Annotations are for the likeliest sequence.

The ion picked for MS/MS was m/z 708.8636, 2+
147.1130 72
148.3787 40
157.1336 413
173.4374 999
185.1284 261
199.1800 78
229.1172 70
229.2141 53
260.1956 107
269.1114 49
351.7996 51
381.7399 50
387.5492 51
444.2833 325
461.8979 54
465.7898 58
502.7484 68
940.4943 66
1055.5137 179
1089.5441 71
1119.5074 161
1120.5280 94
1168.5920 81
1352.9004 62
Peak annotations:
y1	147.1130
y2	260.1956
y4	444.2833
y8^2	502.7484
y9	1119.5074
b2	185.1284
y8-CH4SO	940.4943
y9-CH4SO	1055.5137
a2	157.1336
int. ID	229.1172
Proposed sequence: ALIDFM(ox)EHPSLK
Confidence: high, 99%
Modifications: oxidation on M6
Calculated mass: 1415.7119 Da
Precursor error: +0.5 ppm
Share of listed intensity explained: 49%
Organism: Clostridioides difficile
Measured neutral mass: 1415.713 Da
Stretches of unproven order: A1-L2, F5-H8, P9-S10

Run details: The sample under study is from Clostridioides difficile 630. enzyme=trypsin. Acquisition: HCD on Orbitrap Fusion.